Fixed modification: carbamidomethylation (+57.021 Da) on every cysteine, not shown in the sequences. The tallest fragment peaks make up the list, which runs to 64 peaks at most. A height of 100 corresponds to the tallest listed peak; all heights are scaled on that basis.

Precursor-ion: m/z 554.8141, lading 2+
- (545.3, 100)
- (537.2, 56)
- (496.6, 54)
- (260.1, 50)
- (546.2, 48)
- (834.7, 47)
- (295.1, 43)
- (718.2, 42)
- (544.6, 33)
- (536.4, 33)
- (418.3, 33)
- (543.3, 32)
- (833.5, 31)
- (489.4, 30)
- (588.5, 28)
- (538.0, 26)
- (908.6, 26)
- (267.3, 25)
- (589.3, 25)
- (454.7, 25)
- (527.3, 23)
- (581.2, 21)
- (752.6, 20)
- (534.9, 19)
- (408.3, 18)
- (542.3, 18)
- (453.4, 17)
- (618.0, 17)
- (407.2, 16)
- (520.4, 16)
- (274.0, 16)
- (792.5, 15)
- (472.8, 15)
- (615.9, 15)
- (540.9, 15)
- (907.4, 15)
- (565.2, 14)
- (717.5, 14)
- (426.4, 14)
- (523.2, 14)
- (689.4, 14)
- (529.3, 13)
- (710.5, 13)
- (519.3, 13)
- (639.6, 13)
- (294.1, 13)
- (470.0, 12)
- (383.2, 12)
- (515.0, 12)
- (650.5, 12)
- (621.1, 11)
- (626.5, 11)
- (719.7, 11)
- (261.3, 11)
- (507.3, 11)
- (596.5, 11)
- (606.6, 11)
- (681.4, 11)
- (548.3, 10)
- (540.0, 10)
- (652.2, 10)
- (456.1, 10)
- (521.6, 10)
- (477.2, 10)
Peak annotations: none
First choice: unidentified

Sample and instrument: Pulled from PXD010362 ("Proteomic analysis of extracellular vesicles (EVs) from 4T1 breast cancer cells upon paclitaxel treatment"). Species of origin: Mus musculus. Conditions of this sample: strain: 4T1; material: extracellular vesicles; treatment: paclitaxel; time: 72 h; medium: EV-depleted medium with 5% FBS. Note that the instrument was LTQ Orbitrap Elite. Fragment masses are of low resolution, good to about 0.5 m/z.